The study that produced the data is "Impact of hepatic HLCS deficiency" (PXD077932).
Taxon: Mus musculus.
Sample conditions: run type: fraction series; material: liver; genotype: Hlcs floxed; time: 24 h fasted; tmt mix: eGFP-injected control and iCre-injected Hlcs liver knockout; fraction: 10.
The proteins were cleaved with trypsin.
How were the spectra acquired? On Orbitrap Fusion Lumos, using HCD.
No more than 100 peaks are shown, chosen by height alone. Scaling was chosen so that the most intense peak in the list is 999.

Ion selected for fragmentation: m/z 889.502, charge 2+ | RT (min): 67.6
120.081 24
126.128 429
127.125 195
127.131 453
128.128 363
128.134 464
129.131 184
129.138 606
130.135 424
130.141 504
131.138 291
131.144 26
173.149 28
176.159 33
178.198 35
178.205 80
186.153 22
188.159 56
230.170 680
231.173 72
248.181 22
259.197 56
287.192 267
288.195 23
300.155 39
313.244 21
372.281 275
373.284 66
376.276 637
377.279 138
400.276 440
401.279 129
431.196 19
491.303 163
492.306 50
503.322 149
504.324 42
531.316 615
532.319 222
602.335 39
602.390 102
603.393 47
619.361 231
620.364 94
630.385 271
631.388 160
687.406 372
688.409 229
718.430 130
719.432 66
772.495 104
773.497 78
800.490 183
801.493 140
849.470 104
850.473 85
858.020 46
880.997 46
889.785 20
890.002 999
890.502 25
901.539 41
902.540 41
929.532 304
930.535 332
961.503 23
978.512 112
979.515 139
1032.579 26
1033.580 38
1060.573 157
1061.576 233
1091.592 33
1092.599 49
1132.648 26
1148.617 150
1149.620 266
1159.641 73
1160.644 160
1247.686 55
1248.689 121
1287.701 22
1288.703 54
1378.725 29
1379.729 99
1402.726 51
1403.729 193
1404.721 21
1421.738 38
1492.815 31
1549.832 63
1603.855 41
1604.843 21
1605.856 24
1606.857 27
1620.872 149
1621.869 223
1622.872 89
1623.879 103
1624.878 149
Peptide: (tmt)-GLMVGIEMVQDK(tmt) - 99%
Matched intensity: 76%
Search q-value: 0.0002
From protein: Alanine--glyoxylate aminotransferase 2, mitochondrial (Agxt2, Q3UEG6)
Order taken from the database: none
Fragment ions: 376.276 [y1] | 491.303 [y2] | 619.361 [y3] | 718.430 [y4] | 849.470 [y5] | 978.512 [y6] | 1091.592 [y7] | 1148.617 [y8] | 1247.686 [y9] | 1378.725 [y10] | 287.192 [b1] | 400.276 [b2] | 531.316 [b3] | 630.385 [b4] | 687.406 [b5] | 800.490 [b6] | 929.532 [b7] | 1060.573 [b8] | 1159.641 [b9] | 1287.701 [b10] | 1402.726 [b11] | 602.335 [y3-NH3] | 259.197 [a1] | 372.281 [a2] | 503.322 [a3] | 602.390 [a4] | 772.495 [a6] | 901.539 [a7] | 1032.579 [a8] | 300.155 [internal GIE] | 431.196 [internal GIEM] | 230.170 [whole tag] | 126.128 [reporter ion] | 127.125 [reporter ion] | 127.131 [reporter ion] | 128.128 [reporter ion] | 128.134 [reporter ion] | 129.131 [reporter ion] | 129.138 [reporter ion] | 130.135 [reporter ion] | 130.141 [reporter ion] | 131.138 [reporter ion] | 131.144 [reporter ion] | 231.173 [whole tag+i] | 288.195 [b1+i] | 373.284 [a2+i] | 377.279 [y1+i] | 401.279 [b2+i] | 492.306 [y2+i] | 504.324 [a3+i] | 532.319 [b3+i] | 603.393 [a4+i] | 620.364 [y3+i] | 631.388 [b4+i] | 688.409 [b5+i] | 719.432 [y4+i] | 773.497 [a6+i] | 801.493 [b6+i] | 850.473 [y5+i] | 902.540 [a7+i] | 930.535 [b7+i] | 979.515 [y6+i]